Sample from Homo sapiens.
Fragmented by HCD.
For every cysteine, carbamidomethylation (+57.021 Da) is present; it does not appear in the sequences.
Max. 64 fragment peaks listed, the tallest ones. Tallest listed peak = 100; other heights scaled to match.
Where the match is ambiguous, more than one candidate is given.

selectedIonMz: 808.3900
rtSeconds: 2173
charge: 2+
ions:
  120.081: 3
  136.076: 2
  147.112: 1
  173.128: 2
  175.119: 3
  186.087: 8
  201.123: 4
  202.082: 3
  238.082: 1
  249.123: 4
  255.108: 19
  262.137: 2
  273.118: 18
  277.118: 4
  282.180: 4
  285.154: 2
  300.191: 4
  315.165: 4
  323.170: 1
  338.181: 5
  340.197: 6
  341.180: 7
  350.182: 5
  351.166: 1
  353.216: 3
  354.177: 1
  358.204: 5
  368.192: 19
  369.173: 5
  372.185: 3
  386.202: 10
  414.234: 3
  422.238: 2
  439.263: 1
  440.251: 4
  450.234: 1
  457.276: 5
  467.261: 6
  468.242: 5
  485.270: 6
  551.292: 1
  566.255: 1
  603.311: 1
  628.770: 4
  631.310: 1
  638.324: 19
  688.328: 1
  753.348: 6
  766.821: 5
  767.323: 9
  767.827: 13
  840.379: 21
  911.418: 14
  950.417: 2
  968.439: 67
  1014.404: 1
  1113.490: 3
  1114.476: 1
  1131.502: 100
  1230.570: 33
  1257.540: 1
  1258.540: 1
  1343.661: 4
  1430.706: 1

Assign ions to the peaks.
1131.502 [y10] | 968.439 [y9] | 1230.570 [y11] | 840.379 [y7] | 255.108 [b3-H2O] | 638.324 [y5] | 368.192 [b4-H2O] | 273.118 [b3] | 911.418 [y8] | 386.202 [b4] | 186.087 [b2] | 753.348 [y6] | 485.270 [b5] | 467.261 [b5-H2O] | 358.204 [a4] | 338.181 [y2] | 369.173 [b4-NH3] | 457.276 [a5] | 468.242 [b5-NH3] | 282.180 [int. SLV-H2O] | 315.165 [int. NSL] | 201.123 [int. SL] | 300.191 [int. SLV] | 1343.661 [y12] | 175.119 [y1] | 414.234 [int. NSLV] | 1113.490 [y10-H2O] | 202.082 [int. NS] | 136.076 [imm Y] | 173.128 [int. SL-CO] | 631.310 [b6-NH3] | 1114.476 [y10-NH3] | 551.292 [y4] | 688.328 [b7-NH3] | 566.255 [y10++]

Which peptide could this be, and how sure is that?
ANSLVYGASDSNVYR
Confidence: 99%

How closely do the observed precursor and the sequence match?
Since the calculated m/z is 808.3892, the error works out to +1.0 ppm.

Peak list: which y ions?
y1, y2, y4, y5, y6, y7, y8, y9, y10, y11 and y12.

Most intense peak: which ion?
Peak m/z 1131.502 -> y10: the last 10 residues (YGASDSNVYR), charge 1+.